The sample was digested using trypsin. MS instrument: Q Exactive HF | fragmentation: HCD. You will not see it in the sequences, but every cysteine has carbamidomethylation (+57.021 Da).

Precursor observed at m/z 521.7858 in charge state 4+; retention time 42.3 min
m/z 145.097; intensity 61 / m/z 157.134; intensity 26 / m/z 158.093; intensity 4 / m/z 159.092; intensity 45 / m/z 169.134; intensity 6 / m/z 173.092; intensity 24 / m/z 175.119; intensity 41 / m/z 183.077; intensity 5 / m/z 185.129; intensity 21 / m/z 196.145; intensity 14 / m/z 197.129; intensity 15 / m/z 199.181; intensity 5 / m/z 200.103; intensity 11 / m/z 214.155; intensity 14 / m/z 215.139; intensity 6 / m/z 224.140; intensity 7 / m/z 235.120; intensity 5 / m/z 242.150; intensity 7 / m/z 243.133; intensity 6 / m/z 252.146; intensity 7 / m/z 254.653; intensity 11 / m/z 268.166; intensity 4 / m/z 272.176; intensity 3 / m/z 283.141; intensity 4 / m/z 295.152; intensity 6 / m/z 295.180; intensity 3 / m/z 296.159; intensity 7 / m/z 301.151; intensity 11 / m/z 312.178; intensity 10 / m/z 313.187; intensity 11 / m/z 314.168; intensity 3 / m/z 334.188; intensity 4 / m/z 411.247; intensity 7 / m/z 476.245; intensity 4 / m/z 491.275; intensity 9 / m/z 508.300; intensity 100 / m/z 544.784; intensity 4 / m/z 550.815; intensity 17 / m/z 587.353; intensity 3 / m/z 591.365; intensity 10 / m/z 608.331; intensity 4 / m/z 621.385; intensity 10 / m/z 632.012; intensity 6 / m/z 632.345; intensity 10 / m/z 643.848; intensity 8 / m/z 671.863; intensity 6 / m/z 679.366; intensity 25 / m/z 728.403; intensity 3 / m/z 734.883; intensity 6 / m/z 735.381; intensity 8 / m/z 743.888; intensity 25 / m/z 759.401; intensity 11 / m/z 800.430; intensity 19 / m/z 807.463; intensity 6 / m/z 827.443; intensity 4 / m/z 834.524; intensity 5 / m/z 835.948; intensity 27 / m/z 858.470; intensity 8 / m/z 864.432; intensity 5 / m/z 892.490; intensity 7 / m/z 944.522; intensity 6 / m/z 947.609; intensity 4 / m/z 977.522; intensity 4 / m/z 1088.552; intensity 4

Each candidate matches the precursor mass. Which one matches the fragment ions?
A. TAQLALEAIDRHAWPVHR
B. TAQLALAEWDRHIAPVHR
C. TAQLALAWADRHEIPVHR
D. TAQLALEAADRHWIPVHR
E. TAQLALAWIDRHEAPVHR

Answer: D

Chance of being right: 99%
Peak identities: 175.12 -> y1; 312.18 -> y2; 411.25 -> y3; 508.30 -> y4; 254.65 -> y4^2; 621.39 -> y5; 807.46 -> y6; 944.52 -> y7; 550.82 -> y8^2; 608.33 -> y9^2; 643.85 -> y10^2; 679.37 -> y11^2; 743.89 -> y12^2; 800.43 -> y13^2; 835.95 -> y14^2; 892.49 -> y15^2; 173.09 -> b2; 301.15 -> b3; 158.09 -> y1-NH3; 295.15 -> y2-NH3; 491.28 -> y4-NH3; 734.88 -> y12-H2O^2; 735.38 -> y12-NH3^2; 283.14 -> b3-H2O; 145.10 -> a2; 157.13 -> LA-CO internal; 169.13 -> PV-CO internal; 185.13 -> LA internal; 197.13 -> PV internal; 200.10 -> AQ internal; 214.16 -> QL-CO internal; 215.14 -> LE-CO internal; 242.15 -> QL internal; 243.13 -> LE internal; 313.19 -> AQL internal; 334.19 -> PVH internal; 159.09 -> immonium W